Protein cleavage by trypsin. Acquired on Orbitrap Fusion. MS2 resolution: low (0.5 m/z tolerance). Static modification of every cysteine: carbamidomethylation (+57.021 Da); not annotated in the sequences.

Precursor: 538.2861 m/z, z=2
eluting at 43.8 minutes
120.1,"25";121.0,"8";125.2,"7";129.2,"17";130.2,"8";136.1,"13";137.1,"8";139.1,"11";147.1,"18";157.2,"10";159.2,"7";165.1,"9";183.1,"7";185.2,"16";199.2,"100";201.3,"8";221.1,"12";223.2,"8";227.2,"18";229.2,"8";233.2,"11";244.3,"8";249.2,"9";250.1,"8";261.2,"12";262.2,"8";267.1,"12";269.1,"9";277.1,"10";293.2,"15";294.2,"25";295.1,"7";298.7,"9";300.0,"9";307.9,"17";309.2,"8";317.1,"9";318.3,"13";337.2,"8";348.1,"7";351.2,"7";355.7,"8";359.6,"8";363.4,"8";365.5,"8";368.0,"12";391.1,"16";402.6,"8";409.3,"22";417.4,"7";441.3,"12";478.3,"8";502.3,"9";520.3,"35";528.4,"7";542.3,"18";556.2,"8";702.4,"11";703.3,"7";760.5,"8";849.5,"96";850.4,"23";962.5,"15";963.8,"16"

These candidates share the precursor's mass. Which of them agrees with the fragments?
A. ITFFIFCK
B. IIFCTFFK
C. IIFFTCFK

The answer is B. The matched b and y ions number 2 for A, 9 for B and 7 for C.

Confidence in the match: confident
Fragment assignments: imm. F = 120.1, y1-H2O = 129.2, y1 = 147.1, a2 = 199.2, b2 = 227.2, y2 = 294.2, y3 = 441.3, y4 = 542.3, y5 = 702.4, y6 = 849.5, y6 13C = 850.4, y7 = 962.5